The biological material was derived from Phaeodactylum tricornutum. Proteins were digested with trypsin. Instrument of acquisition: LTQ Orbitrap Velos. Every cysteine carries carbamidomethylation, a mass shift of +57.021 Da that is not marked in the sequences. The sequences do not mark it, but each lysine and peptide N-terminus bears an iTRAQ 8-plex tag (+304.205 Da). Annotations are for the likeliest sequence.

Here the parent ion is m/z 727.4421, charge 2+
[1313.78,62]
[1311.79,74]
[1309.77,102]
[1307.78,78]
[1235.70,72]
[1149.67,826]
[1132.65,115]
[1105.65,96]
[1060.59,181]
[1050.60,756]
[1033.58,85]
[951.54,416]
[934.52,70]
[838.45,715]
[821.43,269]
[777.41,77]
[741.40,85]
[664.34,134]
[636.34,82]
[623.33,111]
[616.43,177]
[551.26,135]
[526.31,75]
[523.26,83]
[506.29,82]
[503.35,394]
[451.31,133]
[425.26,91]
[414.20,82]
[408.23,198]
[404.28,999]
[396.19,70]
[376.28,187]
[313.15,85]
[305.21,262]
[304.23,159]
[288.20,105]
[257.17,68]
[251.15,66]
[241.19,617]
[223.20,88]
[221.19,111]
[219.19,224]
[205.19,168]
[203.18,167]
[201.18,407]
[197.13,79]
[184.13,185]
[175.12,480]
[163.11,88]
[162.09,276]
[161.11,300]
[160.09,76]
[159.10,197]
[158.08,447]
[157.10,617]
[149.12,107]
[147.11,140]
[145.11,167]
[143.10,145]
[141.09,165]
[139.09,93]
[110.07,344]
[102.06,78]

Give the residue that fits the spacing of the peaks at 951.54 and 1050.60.
The residue matching the gap of 99.06 is valine (V), residue mass 99.07.

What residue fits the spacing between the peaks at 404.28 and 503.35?
Measured gap 99.07 versus residue mass 99.07: a match to valine (V).

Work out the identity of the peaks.
y1 = 175.12 | y2 = 288.20 | y3 = 425.26 | y4 = 526.31 | y6 = 741.40 | y7 = 838.45 | y8 = 951.54 | y9 = 1050.60 | b1 = 404.28 | b2 = 503.35 | b3 = 616.43 | y3-17 = 408.23 | y5-17 = 623.33 | y7-17 = 821.43 | y9-17 = 1033.58 | a1 = 376.28 | int HL = 251.15 | int PTN = 313.15 | int PTNT = 414.20 | int PTNTH = 551.26 | int PTNTHL = 664.34 | imm. H = 110.07 | tag ion = 305.21

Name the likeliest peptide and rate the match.
- VVLPTNTHLR - 0.99

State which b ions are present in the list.
b1, b2 and b3.